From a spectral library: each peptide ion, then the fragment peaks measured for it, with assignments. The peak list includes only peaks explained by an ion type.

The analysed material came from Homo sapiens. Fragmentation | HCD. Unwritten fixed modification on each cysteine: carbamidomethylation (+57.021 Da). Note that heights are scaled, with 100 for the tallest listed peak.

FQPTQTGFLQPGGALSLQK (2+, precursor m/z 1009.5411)
(120.081 36) imm. F
(129.103 2) y1-H2O
(199.107 3) internal PT
(212.103 4) internal PGG
(242.150 3) internal LQ
(258.144 5) y2-NH3
(276.134 13) b2
(309.156 12) internal QPT-H2O
(327.166 15) internal QPT
(388.252 4) y3
(475.285 19) y4
(588.362 4) y5
(870.504 100) y9
(981.535 14) y10-NH3
(998.561 6) y10
(1111.652 17) y11
(1315.732 8) y13
(1416.771 12) y14
Certainty: secure

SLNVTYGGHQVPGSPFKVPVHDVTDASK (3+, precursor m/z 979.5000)
(234.144 7) y2
(297.155 6) b3-H2O
(305.182 6) y3
(315.165 36) b3
(373.222 7) internal PFK
(414.236 6) b4
(534.767 8) y10++
(614.329 8) internal PGSPFK
(620.322 16) y6
(735.352 8) y7
(770.408 6) y14++
(872.407 17) y8
(890.963 28) y17++
(929.447 6) b9
(934.982 8) b18++
(1057.510 20) b10
(1068.533 100) y10
(1101.578 6) b21++
(1130.075 6) y22++
(1156.568 42) b11
(1167.595 19) y11
(1262.136 16) y24++
(1780.912 20) y17
Certainty: secure